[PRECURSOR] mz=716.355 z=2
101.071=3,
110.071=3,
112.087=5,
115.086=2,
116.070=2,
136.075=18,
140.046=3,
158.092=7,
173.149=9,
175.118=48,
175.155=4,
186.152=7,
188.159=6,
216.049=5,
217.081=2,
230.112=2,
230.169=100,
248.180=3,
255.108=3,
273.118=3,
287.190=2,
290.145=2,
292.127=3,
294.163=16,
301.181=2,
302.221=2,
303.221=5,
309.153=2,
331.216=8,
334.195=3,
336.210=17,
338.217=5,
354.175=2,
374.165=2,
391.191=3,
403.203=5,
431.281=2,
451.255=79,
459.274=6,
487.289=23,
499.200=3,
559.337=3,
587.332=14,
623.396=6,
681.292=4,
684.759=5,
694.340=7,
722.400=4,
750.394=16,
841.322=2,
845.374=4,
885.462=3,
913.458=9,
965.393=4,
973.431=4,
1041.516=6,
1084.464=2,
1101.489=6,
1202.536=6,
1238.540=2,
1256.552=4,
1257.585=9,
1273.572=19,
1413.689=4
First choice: [+229.1629]-TQQYYQTDR 99%
Formula: C59[13C]4H95N16[15N]O21
Calculated mass: 1430.6993 Da
Matched intensity: 52%
Bonds covered: 8 of 8
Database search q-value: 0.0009
Neutral mass: 1430.695 Da
Residues the ladder does not order: none
Fragment matches: y1 (175.118), y2 (290.145), y3 (391.191), y6 (845.374), y7 (973.431), y8 (1101.489), b1 (331.216), b2 (459.274), b3 (587.332), b4 (750.394), b5 (913.458), b6 (1041.516), b8 (1257.585), y1-NH3 (158.092), y2-NH3 (273.118), y3-NH3 (374.165), y8-NH3 (1084.464), a1 (303.221), a2 (431.281), a3 (559.337), a4 (722.400), a5 (885.462), immonium Q (101.071), immonium R-NH3 (112.087), immonium Y (136.075), cleaved tag (230.169)

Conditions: Material from Nematostella vectensis was analysed. Sample details: material: decellularized mesoglea (extracellular matrix). enzyme=trypsin. Instrument used: Q Exactive.